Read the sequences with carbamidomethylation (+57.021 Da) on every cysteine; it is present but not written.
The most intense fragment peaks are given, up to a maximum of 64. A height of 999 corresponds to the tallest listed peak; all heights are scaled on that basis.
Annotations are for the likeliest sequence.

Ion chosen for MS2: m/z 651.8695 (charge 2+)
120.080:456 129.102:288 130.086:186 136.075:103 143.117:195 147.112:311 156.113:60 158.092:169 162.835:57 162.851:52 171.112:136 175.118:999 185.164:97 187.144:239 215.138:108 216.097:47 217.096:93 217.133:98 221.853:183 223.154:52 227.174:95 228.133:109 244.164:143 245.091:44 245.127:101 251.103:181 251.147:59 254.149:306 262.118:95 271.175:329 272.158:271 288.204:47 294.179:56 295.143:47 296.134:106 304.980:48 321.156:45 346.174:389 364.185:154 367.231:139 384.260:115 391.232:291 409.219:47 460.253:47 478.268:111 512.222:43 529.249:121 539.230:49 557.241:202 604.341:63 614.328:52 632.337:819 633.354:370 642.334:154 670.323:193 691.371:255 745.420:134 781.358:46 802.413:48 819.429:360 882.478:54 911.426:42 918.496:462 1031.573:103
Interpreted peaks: 175.12 -> y1 | 604.34 -> y5 | 691.37 -> y6 | 819.43 -> y7 | 918.50 -> y8 | 1031.57 -> y9 | 171.11 -> b2 | 272.16 -> b3 | 158.09 -> y1-NH3 | 254.15 -> b3-H2O | 367.23 -> b4-H2O | 143.12 -> a2 | 244.16 -> a3
Peptide candidates:
1) GITIVQSSQLTR (98%)
Elemental formula: C55H99N17O19; Precursor mass error: -4.5 ppm; Source protein: F-box only protein 10 (Fbxo10, Q7TQF2); Protein positions: 753-764; Neutral mass: 1301.724 Da; Order not shown by the fragments: G1-I2, S8-T11

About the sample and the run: The analysed material came from Mus musculus. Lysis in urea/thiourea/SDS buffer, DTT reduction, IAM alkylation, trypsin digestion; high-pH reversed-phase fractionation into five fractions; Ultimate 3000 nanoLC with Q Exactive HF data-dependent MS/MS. Experimental condition: material: male germ cells; fraction: fraction 5. Enzyme used for proteolysis: trypsin. Recorded with HCD fragmentation (instrument: Q Exactive HF).